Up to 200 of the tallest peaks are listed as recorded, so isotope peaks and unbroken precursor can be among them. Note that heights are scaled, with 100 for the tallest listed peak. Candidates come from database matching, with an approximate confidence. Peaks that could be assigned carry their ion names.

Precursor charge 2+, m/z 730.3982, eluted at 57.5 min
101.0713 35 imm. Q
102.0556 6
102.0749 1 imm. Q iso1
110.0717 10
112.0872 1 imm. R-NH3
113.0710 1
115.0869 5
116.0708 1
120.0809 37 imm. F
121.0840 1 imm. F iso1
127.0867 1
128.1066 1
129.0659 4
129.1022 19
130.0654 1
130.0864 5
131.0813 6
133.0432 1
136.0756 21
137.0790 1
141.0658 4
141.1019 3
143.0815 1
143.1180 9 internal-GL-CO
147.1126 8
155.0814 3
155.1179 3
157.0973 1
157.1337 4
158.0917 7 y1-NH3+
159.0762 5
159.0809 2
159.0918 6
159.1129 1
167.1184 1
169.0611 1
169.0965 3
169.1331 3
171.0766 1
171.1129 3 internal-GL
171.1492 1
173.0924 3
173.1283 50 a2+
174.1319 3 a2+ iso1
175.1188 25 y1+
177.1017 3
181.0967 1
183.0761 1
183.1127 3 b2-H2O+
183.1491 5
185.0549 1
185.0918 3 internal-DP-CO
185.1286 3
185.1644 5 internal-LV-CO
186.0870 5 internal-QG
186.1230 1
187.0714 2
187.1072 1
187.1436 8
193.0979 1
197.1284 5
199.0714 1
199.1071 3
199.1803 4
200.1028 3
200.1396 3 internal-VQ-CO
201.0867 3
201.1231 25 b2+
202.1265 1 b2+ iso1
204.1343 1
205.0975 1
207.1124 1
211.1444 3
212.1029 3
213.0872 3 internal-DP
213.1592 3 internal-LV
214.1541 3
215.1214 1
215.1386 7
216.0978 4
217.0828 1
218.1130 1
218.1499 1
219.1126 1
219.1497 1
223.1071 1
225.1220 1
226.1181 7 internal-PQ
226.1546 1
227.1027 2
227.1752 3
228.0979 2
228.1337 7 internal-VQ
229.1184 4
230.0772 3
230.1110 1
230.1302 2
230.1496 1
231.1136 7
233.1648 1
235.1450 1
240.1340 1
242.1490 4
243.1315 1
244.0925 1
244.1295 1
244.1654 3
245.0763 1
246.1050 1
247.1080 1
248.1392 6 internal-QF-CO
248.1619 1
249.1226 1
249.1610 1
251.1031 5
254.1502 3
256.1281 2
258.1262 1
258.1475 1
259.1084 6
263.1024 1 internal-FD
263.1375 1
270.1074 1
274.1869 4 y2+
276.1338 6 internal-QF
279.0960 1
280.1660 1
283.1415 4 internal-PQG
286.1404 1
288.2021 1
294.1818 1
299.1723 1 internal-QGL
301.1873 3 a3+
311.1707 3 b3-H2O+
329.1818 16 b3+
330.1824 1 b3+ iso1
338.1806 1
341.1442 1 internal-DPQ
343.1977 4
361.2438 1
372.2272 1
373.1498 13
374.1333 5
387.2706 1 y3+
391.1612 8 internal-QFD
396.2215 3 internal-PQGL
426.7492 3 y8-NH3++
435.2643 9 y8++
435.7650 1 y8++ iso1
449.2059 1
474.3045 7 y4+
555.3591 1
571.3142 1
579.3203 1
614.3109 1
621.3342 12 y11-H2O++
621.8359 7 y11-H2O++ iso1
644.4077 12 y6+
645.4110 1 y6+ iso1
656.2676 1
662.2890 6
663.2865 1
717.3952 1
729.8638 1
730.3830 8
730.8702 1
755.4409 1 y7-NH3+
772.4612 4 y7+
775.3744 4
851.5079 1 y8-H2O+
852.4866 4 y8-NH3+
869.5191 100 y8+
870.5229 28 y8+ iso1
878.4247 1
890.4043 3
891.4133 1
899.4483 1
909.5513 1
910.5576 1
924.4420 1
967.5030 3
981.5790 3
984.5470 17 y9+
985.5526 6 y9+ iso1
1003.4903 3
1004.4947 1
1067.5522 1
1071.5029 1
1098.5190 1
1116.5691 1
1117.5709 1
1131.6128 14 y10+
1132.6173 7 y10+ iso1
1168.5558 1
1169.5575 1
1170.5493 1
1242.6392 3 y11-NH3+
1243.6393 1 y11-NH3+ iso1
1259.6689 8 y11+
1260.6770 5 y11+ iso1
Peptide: TVQFDPQGLSLVR (99%)
Mods: none; Calculated mass: 1458.7831 Da; Error: -0.8 ppm; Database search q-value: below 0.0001; Source protein: Thiamine-phosphate pyrophosphorylase (PTTT1_LOCUS39751, A0A8J9TIZ6); Species: Phaeodactylum tricornutum; Stretches of unproven order: T1-V2, G8-L9

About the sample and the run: organism=Phaeodactylum tricornutum. The sample was digested using trypsin. For these measurements the instrument was Q Exactive Plus.